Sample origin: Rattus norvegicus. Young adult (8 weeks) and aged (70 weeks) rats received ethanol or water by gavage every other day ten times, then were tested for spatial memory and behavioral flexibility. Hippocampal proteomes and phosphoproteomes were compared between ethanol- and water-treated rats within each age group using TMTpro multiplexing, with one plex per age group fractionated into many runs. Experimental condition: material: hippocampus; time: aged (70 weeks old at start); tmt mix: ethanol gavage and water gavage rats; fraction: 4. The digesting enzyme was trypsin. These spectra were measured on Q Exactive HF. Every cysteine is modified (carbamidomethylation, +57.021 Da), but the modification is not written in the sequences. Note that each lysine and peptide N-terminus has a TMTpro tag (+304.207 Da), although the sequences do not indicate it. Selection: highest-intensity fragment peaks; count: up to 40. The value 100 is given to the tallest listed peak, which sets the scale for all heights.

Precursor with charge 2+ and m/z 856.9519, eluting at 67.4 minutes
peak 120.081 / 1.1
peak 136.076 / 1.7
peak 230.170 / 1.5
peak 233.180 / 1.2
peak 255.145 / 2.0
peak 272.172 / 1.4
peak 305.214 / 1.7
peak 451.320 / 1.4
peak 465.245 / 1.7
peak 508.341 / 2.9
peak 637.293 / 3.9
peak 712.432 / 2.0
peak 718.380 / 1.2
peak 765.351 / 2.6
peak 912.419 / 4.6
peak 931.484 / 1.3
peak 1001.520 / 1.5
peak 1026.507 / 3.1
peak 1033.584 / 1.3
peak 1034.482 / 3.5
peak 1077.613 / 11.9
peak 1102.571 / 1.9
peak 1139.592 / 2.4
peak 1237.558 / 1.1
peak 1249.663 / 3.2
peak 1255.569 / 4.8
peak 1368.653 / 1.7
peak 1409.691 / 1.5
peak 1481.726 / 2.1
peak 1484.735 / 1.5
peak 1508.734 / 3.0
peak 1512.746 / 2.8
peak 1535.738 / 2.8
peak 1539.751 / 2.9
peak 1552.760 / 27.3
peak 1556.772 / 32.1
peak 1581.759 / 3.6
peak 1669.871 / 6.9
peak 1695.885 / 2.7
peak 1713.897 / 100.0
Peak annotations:
- imm F, 120.081
- y2-NH3, 255.145
- y2, 272.172
- tag ion, 305.214
- b1, 465.245
- b3, 637.293
- b5, 765.351
- b6, 912.419
What it could be:
1) CGDGAFLLTTTPR (probable)
Modified residues: only the fixed ones
Precursor error: +0.3 ppm
Matched intensity: 7%
Cleavages seen: 5 of 12
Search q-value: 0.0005
Species: Rattus norvegicus
Neutral mass: 1711.889 Da